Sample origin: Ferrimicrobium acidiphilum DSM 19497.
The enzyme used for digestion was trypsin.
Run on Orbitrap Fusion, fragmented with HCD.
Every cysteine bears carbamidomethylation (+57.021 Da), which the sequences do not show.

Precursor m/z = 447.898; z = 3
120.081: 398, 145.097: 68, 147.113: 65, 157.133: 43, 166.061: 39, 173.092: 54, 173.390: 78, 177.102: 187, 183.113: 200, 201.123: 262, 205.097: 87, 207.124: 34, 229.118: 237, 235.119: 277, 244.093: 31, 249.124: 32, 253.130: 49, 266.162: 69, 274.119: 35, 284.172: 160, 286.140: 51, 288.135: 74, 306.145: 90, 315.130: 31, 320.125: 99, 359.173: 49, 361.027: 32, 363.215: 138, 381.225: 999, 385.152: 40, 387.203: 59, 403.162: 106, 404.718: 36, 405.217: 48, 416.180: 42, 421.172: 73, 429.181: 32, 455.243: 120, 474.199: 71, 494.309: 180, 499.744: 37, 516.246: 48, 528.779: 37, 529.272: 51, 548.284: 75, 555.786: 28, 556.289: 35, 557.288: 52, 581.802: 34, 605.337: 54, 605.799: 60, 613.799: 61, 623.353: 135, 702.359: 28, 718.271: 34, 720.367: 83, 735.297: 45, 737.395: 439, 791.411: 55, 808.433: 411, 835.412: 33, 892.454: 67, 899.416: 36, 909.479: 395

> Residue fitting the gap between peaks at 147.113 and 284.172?
The spacing of 137.059 matches histidine (H), whose residue mass is 137.059.

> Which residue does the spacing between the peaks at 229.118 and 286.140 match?
Gap of 57.022 observed, consistent with residue mass 57.021 for glycine (G).

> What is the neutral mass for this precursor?
1340.672 Da, which is the difference m/z − 1.00728 multiplied by 3.

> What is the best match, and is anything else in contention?
LDGFTANEIPHK [almost certain]

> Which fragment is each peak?
Imm-F = 120.081 | TA-CO internal = 145.097 | y1 = 147.113 | TA internal = 173.092 | GF-CO internal = 177.102 | a2 = 201.123 | GF internal = 205.097 | PH-CO internal = 207.124 | b2 = 229.118 | PH internal = 235.119 | NE internal = 244.093 | FT internal = 249.124 | y2-H2O = 266.162 | y2 = 284.172 | b3 = 286.140 | GFT-H2O internal = 288.135 | GFT internal = 306.145 | ANE internal = 315.130 | DGF internal = 320.125 | y3-H2O = 363.215 | y3 = 381.225 | y7++ = 404.718 | TANE internal = 416.180 | DGFT internal = 421.172 | y8++ = 455.243 | y4 = 494.309 | b5-H2O = 516.246 | y9++ = 528.779 | y10-H2O++ = 548.284 | y10++ = 557.288 | y5-H2O = 605.337 | y11-H2O++ = 605.799 | y5 = 623.353 | y6-NH3 = 720.367 | y6 = 737.395 | y7-NH3 = 791.411 | y7 = 808.433 | y8-NH3 = 892.454 | y8 = 909.479